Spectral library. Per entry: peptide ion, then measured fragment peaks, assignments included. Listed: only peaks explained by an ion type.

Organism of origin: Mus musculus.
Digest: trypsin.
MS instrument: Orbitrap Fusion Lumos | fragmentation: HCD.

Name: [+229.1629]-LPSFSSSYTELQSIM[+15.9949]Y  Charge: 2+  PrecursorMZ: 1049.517
[
120.081 : 8 <imm(F)>
136.075 : 33 <imm(Y)>
198.087 : 11 <int(QS-H2O)>
201.123 : 11 <int(SI)>
216.098 : 8 <int(QS)>
230.170 : 47 <cleaved tag>
231.097 : 10 <int(TE)>
242.150 : 7 <int(LQ)>
265.118 : 55 <y2-CH4SO>
311.106 : 9 <y2-H2O>
311.171 : 14 <int(LQS-H2O)>
315.259 : 26 <a1>
329.117 : 40 <y2>
329.182 : 7 <int(LQS)>
343.254 : 58 <b1>
527.340 : 15 <b3>
646.413 : 9 <a4>
674.408 : 35 <b4>
761.440 : 30 <b5>
830.461 : 15 <b6-H2O>
848.472 : 37 <b6>
907.510 : 9 <a7>
917.493 : 34 <b7-H2O>
935.504 : 70 <b7>
1070.573 : 19 <a8>
1080.555 : 14 <b8-H2O>
1098.568 : 38 <b8>
1171.621 : 8 <a9>
1181.604 : 17 <b9-H2O>
1199.615 : 33 <b9>
1300.664 : 21 <a10>
1310.647 : 18 <b10-H2O>
1328.657 : 100 <b10>
1413.747 : 7 <a11>
1441.742 : 39 <b11>
1569.802 : 15 <b12>
1638.819 : 14 <b13-H2O>
]
How sure: almost certain